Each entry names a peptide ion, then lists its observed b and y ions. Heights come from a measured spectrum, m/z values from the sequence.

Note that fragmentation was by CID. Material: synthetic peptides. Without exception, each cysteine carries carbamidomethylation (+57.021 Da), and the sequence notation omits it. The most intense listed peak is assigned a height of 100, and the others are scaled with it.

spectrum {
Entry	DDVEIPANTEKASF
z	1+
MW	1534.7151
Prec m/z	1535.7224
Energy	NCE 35
m/z	Rel. Int. %	assignment
452.250	5	y4
572.256	4	b5
581.293	4	y5
682.341	7	y6
796.384	9	y7
854.389	4	b8
867.421	2	y8
955.437	5	b9
964.473	100	y9
1077.557	20	y10
1206.600	4	y11
1283.611	18	b12
1305.668	14	y12
1370.643	9	b13
1420.695	5	y13
}

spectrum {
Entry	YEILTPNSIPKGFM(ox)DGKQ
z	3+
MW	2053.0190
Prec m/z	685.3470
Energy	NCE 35
m/z	Rel. Int. %	assignment
293.113	20	b2
332.193	1	y3
406.197	12	b3
512.250	6	y9++
519.281	5	b4
568.792	3	y10++
594.255	2	y5
612.308	9	y11++
620.329	6	b5
628.848	5	b11++
657.359	9	b12++
669.330	4	y12++
717.856	43	y13++
768.380	47	y14++
798.345	2	y7
804.411	1	b14++
824.922	62	y15++
861.924	1	b15++
881.464	100	y16++
890.435	1	b16++
945.985	9	y17++
954.482	10	b17++
1023.493	2	y9
1223.609	2	y11
}

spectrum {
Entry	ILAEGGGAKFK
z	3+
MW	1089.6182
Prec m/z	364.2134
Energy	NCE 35
m/z	Rel. Int. %	assignment
227.175	12	b2
332.692	4	y7++
397.214	2	y8++
432.732	100	y9++
489.274	35	y10++
664.378	2	y7
}

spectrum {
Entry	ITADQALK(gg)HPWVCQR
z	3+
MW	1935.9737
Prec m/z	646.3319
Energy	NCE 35
m/z	Rel. Int. %	assignment
215.139	7	b2
286.176	1	b3
303.178	1	y2
401.203	7	b4
423.208	31	y6++
463.208	6	y3
478.264	2	b8++
491.737	16	y7++
529.262	6	b5
546.793	11	b9++
562.277	9	y4
595.320	4	b10++
600.299	8	b6
612.806	40	y8++
669.348	28	y9++
688.359	2	b11++
704.867	33	y10++
713.383	2	b7
737.894	2	b12++
748.356	6	y5
768.896	27	y11++
817.909	5	b13++
826.410	53	y12++
845.409	18	y6
861.928	100	y13++
881.938	2	b14++
912.452	31	y14++
955.521	3	b8
982.468	6	y7
1092.580	8	b9
}

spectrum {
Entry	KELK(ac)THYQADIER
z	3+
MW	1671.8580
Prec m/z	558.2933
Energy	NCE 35
m/z	Rel. Int. %	assignment
175.119	4	y1
258.145	1	b2
304.162	2	y2
371.229	2	b3
390.224	8	b6++
417.246	19	y3
447.719	9	y7++
471.756	8	b7++
516.249	8	y8++
532.273	10	y4
535.785	14	b8++
541.334	6	b4
566.773	5	y9++
571.304	4	b9++
603.310	25	y5
628.817	22	b10++
642.382	2	b5
651.826	14	y10++
685.359	4	b11++
708.367	66	y11++
731.368	22	y6
749.880	12	b12++
772.889	100	y12++
779.441	14	b6
894.432	16	y7
942.504	3	b7
1031.490	3	y8
1132.538	5	y9
}

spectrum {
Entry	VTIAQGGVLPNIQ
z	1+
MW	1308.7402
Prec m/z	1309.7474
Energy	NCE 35
m/z	Rel. Int. %	assignment
471.256	23	y4
584.340	25	y5
627.346	2	b7
683.409	2	y6
726.414	9	b8
740.430	9	y7
797.452	9	y8
839.499	51	b9
925.510	9	y9
996.547	9	y10
1050.594	12	b11
1109.631	4	y11
1163.678	100	b12
}

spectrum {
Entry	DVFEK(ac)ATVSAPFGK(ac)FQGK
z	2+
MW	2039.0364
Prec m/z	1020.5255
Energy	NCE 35
m/z	Rel. Int. %	assignment
332.193	1	y3
479.261	7	y4
491.214	2	b4
545.774	4	b10++
554.793	1	y10++
649.367	1	y5
661.319	5	b5
667.835	1	b12++
690.370	2	y13++
706.388	7	y6
732.356	9	b6
775.422	3	y14++
781.398	1	b14++
833.404	8	b7
839.944	2	y15++
853.457	3	y7
913.478	5	y16++
932.472	27	b8
947.473	6	b17++
950.509	73	y8
963.012	1	y17++
1090.542	5	b10
1108.579	100	y10
1187.594	1	b11
1207.647	12	y11
1308.695	13	y12
1379.732	8	y13
1561.790	5	b14
1708.858	2	b15
1836.917	4	b16
}